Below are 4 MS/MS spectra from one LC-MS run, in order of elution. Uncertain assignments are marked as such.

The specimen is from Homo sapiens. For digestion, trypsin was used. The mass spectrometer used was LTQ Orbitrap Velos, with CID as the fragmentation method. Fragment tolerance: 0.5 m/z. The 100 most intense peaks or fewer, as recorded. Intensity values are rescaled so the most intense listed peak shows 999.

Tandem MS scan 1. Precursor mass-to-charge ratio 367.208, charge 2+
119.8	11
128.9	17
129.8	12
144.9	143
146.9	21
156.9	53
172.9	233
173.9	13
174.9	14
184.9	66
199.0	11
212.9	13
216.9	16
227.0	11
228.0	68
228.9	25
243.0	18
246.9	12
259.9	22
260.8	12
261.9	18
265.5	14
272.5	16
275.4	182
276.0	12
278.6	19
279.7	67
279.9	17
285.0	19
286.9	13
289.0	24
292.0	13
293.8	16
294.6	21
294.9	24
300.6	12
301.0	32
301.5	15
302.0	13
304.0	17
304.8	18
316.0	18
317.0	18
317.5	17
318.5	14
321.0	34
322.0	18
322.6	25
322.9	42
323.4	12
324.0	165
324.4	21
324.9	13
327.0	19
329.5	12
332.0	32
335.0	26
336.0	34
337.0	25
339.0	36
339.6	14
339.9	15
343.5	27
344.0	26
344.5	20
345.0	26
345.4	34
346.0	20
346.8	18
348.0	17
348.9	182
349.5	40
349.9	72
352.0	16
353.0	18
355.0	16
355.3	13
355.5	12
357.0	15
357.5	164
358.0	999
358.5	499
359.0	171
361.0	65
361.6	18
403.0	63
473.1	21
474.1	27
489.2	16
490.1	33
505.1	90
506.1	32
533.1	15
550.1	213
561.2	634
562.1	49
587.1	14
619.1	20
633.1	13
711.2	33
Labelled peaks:
y5 561.2
b2 +TA 172.9
b5 +ATE 474.1
a2 144.9
prec-H2O²⁺ 358.0
y5+i 562.1
Call: TAATELK (90%)
Mods: none
Formula: C31H56N8O12
Share of listed intensity explained: 36%
Cleavages seen: 2 of 6
Protein match: Coagulation factor VIII (F8, P00451)
Protein positions: 885-891
Measured neutral mass: 732.401 Da
Peptide ends: one end was not made by the enzyme

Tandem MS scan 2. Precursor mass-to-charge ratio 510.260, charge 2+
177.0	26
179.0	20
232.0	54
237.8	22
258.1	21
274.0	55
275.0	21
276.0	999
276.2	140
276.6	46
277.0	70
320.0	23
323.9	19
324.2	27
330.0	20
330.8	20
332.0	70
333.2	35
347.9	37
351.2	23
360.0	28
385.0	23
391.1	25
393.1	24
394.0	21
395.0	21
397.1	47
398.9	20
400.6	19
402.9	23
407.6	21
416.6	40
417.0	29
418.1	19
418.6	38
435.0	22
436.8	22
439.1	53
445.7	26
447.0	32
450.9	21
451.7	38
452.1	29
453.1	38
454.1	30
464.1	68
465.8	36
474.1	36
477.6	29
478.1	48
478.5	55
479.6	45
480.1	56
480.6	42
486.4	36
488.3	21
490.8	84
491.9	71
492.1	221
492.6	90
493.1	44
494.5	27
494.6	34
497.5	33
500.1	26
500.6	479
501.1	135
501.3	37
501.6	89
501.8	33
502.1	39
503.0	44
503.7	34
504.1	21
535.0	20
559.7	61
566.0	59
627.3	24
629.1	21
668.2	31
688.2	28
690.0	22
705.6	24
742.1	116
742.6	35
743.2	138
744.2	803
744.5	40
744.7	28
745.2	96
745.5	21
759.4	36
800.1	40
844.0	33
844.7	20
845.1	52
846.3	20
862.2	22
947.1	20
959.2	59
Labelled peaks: no assignments
Call: unassigned
Measured neutral mass: 1018.505 Da

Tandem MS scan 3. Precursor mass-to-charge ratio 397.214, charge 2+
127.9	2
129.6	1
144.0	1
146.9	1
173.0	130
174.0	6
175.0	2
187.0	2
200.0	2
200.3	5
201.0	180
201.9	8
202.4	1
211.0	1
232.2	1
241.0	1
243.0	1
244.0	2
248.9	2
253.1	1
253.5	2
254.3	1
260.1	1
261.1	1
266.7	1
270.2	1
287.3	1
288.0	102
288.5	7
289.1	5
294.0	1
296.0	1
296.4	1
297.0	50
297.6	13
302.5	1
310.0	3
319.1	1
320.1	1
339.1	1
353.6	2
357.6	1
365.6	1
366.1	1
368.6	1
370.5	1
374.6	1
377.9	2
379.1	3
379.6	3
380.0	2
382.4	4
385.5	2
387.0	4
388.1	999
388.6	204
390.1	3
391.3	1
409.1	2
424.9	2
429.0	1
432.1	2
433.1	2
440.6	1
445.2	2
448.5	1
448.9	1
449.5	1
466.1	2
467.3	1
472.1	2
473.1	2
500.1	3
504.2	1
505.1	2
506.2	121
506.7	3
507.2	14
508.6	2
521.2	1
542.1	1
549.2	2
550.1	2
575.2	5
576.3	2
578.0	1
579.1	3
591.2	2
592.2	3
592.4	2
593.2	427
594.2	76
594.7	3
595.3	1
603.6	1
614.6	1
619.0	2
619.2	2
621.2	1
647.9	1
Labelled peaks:
b3 or y2 288.0
y4 or b5 506.2
prec-H2O²⁺ 388.1
Call: EGTFALR (30%); SLSPSFR (30%)
Another sequence also explains some of the peaks.
Measured neutral mass: 792.413 Da

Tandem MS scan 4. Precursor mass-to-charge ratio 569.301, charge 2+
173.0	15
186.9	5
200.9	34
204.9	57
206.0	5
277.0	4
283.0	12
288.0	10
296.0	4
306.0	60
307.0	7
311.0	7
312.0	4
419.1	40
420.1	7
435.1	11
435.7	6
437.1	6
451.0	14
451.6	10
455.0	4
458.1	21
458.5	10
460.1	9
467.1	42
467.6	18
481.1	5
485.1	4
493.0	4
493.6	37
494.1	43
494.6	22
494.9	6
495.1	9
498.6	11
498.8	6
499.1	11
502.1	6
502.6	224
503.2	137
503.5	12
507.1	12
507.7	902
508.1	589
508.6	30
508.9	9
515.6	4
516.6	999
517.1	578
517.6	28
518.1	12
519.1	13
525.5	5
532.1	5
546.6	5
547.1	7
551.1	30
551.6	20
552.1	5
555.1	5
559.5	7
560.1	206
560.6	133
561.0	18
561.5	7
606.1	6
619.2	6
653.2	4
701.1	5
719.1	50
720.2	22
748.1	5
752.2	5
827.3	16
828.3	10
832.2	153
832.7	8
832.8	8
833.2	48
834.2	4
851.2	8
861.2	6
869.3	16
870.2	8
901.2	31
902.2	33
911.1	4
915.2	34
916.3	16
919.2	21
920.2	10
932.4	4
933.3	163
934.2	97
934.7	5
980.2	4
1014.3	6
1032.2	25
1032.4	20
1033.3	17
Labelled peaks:
y2 +VS 204.9
y3 +T 306.0
y4 +L 419.1
b6 719.1
b7 +L 832.2
b8 +T 933.3
b8²⁺ 467.1
b9 +V 1032.2
b9²⁺ 516.6
b8-H2O 915.2
b9-H2O²⁺ 507.7
prec-H2O²⁺ 560.1
y4+i 420.1
b6+i 720.2
b8-H2O+i 916.3
b8+i 934.2
Call: YFAHSILTVS (99%)
Mods: none
Formula: C54H80N12O15
Share of listed intensity explained: 53%
Cleavages seen: 4 of 9
Measured neutral mass: 1136.587 Da
Peptide ends: one end was not made by the enzyme